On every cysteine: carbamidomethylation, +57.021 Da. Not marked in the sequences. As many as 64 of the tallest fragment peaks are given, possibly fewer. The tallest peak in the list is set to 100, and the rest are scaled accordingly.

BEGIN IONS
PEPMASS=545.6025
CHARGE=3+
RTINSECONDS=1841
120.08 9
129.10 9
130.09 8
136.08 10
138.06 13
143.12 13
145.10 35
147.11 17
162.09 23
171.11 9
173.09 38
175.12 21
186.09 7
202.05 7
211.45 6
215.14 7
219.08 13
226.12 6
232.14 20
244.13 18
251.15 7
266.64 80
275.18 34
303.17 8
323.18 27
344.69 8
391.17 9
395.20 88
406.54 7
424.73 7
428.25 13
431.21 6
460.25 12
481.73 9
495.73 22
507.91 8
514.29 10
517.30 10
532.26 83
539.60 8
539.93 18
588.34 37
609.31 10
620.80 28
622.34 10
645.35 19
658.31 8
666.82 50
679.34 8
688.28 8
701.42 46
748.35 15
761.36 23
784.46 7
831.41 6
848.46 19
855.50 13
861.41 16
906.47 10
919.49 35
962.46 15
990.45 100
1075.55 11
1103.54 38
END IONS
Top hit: (+26)-IYDRETGEIHYGR (0.65)
Precursor neutral mass: 1633.786 Da
What each peak is:
b8: 990.45
y3: 395.20
y4: 532.26
y4^2+: 266.64
y11^2+: 666.82
b9: 1103.54
a2: 275.18
b10^2+: 620.80
y5^2+: 323.18
b8^2+: 495.73
y1: 175.12
y2: 232.14
y5: 645.35
prec-NH3^3+: 539.93
b7: 861.41
a8: 962.46
y12^2+: 748.35
a9: 1075.55
Y immonium: 136.08
y10^2+: 609.31
prec-H2O^3+: 539.60
b2: 303.17
y11-NH3^2+: 658.31
int. IH: 251.15
y10^3+: 406.54
y7: 831.41
b7^2+: 431.21

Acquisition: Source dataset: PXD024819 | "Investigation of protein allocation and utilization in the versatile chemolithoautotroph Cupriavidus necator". Sample species: Cupriavidus necator H16. Recorded for this sample: strain: H16 (DSM 428); genome: GCA_000009285.2; material: whole cells; setting: chemostat steady state; medium: minimal medium, ammonium limitation (fructose carbon source); dilution rate: 0.25 per hour. Protease for the digest: trypsin. Tandem mass spectra were obtained on Q Exactive HF by means of HCD fragmentation.